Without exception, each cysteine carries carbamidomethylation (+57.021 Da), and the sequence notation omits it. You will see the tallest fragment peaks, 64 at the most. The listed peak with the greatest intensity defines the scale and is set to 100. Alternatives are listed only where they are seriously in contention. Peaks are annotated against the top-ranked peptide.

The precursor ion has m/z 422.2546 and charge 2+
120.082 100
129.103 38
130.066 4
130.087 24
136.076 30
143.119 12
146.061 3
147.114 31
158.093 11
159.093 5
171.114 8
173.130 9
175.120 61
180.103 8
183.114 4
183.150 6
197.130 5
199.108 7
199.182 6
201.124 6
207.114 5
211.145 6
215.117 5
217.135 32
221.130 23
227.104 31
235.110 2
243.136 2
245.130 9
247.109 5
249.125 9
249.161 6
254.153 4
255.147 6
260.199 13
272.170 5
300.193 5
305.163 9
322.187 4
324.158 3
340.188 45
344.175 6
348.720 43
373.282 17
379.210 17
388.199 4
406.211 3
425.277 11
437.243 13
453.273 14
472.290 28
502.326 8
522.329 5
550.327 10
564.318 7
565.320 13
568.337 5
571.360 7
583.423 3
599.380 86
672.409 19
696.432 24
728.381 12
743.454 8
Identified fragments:
147.114 → y1 +K
260.199 → y2 +L
373.282 → y3 +L
502.326 → y4 +E
599.380 → y5 +P
300.193 → y5++
696.432 → y6 +P
348.720 → y6++
245.130 → b2 +FP
129.103 → y1-H2O
130.087 → y1-NH3
217.135 → a2
199.108 → PE-CO internal
227.104 → PE internal
243.136 → EL internal
324.158 → PPE internal
340.188 → PEL internal
437.243 → PPEL internal
453.273 → PELL internal
550.327 → PPELL internal
120.082 → immonium F
Likeliest peptide: FPPELLK 99%
PTMs: none
Formula: C42H66N8O10
Bonds covered: 6 of 6
Measured neutral mass: 842.495 Da

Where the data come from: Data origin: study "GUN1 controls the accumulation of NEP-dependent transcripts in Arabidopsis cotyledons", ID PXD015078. Species sampled: Arabidopsis thaliana. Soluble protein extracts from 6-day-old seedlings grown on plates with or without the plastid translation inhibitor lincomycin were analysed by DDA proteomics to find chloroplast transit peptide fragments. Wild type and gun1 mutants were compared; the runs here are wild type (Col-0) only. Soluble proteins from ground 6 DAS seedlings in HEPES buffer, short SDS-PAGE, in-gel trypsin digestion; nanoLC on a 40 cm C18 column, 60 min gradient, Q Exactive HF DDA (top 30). Recorded for this sample: strain: Col-0; genotype: wild type; material: seedlings (cotyledons); treatment: lincomycin; time: 6 days after sowing; extract: soluble protein fraction. The protein sample was treated with trypsin for digestion.